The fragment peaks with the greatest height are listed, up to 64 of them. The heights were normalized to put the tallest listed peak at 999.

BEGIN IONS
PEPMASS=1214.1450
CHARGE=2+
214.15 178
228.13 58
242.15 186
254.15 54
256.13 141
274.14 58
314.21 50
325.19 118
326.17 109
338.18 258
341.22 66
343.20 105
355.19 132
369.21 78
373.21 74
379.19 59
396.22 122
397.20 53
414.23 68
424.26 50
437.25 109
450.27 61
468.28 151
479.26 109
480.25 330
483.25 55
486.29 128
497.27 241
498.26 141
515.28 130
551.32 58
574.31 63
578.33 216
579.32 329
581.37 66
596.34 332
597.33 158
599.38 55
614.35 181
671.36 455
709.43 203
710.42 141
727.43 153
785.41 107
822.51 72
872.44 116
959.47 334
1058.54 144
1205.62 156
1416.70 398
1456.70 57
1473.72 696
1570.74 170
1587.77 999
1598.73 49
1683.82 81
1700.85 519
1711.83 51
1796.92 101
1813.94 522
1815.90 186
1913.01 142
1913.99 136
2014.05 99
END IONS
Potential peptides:
- QITATVLINGPNFVSSNPHVYR (confidence 0.99)
Elemental formula: C109H171N31O32
Theoretical neutral mass: 2426.2706 Da
Share of listed intensity explained: 76%
Bond coverage: 18 of 21
Protein: Bile acid-CoA:amino acid N-acyltransferase (Baat, Q63276)
Protein positions: 250-271
Protein's organism: Rattus norvegicus
Order not shown by the fragments: Q1-I2, P11-N12, Y21-R22
Assigned peaks: {"242.15": "b2", "256.13": "internal-TAT-H2O", "274.14": "internal-TAT", "314.21": "internal-TVL", "325.19": "b3-H2O", "326.17": "b3-NH3", "338.18": "y2", "341.22": "internal-LIN", "343.20": "b3", "373.21": "internal-TATV", "396.22": "b4-H2O", "414.23": "b4", "437.25": "y3", "497.27": "b5-H2O", "498.26": "b5-NH3", "515.28": "b5", "574.31": "y4", "596.34": "b6-H2O", "597.33": "b6-NH3", "614.35": "b6", "671.36": "y5", "709.43": "b7-H2O", "710.42": "b7-NH3", "727.43": "b7", "785.41": "y6", "822.51": "b8-H2O", "872.44": "y7", "959.47": "y8", "1058.54": "y9", "1205.62": "y10", "1416.70": "y12", "1456.70": "y13-NH3", "1473.72": "y13", "1570.74": "y14-NH3", "1587.77": "y14", "1683.82": "y15-NH3", "1700.85": "y15", "1796.92": "y16-NH3", "1813.94": "y16", "1913.01": "y17", "2014.05": "y18"}

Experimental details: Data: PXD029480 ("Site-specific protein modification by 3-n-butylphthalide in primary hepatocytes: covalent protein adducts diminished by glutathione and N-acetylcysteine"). The sample derives from Rattus norvegicus. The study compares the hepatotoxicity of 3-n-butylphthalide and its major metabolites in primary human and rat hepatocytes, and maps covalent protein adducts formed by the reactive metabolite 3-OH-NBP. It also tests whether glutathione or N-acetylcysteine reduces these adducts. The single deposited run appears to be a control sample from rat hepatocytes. Digestion: trypsin. Tandem mass spectra were obtained on Q Exactive HF-X.